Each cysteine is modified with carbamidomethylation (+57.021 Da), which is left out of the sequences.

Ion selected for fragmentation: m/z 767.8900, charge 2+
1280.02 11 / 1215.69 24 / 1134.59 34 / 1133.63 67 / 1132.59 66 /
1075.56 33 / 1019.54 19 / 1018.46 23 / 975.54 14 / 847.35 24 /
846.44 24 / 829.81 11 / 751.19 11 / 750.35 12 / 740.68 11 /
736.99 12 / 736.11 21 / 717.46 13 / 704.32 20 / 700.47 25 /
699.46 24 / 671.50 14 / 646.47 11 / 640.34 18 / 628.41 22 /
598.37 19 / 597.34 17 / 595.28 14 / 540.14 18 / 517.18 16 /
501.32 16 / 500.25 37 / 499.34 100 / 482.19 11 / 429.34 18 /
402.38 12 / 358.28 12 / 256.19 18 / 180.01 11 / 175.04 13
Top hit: AAIM[+15.9949]GGGDFTVPVQR
ID confidence: high, 99%
Calculated mass: 1533.7610 Da
Backbone bonds with an ion: 10 of 14
Order not shown by the fragments: A1-I3, G7-D8, V13-Q14
Fragment annotation: 175.04 (y1) | 256.19 (b3) | 402.38 (y3) | 482.19 (y4-NH3) | 499.34 (y4) | 500.25 (y4 isotope) | 517.18 (b6) | 598.37 (y5) | 640.34 (y12(2+)) | 699.46 (y6) | 846.44 (y7) | 1018.46 (y9 or b11-H2O) | 1075.56 (y10) | 1132.59 (y11) | 1133.63 (b12) | 1134.59 (b12 isotope)

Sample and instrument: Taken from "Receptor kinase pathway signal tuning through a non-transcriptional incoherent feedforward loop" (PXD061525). The sample material stems from Arabidopsis thaliana. Experimental condition: treatment: CLE45 peptide; material: roots; dose: 20 nM; time: 3 h treatment; extract: anti-GFP immunoprecipitate, gel lane 15-250 kDa. Digestion was done with trypsin. The instrument was Orbitrap Fusion. Expect fragment mass errors of up to 0.5 m/z.